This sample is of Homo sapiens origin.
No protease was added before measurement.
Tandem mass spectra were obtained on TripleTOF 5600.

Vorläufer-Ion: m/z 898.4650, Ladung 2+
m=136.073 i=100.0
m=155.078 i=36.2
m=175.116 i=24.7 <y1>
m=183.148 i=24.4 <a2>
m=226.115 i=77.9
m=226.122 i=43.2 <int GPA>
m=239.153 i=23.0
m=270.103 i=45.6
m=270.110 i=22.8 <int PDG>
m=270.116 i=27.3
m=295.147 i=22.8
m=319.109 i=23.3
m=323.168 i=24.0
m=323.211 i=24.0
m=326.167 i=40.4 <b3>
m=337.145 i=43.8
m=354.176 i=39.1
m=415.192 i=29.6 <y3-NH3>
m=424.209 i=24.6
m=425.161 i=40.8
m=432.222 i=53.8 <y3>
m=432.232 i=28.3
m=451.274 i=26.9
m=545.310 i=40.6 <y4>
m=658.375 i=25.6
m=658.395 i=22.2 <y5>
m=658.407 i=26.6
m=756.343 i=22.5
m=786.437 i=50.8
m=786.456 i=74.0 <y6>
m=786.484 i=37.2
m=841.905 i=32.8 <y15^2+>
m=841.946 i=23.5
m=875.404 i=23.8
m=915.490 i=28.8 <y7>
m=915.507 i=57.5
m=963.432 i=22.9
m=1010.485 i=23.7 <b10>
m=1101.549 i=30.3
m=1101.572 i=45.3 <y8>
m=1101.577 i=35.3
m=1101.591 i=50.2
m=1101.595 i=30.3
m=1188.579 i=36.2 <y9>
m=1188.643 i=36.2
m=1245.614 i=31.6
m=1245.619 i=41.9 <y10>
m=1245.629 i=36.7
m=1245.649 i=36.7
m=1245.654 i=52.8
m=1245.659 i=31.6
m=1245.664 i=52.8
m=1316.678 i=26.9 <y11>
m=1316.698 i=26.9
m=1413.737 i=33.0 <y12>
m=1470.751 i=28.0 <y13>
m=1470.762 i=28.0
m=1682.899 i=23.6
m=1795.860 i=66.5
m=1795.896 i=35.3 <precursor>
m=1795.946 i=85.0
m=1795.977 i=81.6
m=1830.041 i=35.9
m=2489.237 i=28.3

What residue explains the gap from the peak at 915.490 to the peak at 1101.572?
The distance between the peaks is 186.082, which fits the residue mass of tryptophan (W), 186.079.

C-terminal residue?
Arginine, written R.

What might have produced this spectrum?
LPDGPAGSWEQLIQER, high, 99%

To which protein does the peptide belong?
Tumor necrosis factor ligand superfamily member 14 (TNFSF14, O43557), residues 72 to 87.

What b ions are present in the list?
b3 and b10.

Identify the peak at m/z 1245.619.
At m/z 1245.619 the ion is y10, which denotes the last 10 residues (GSWEQLIQER), charge 1+.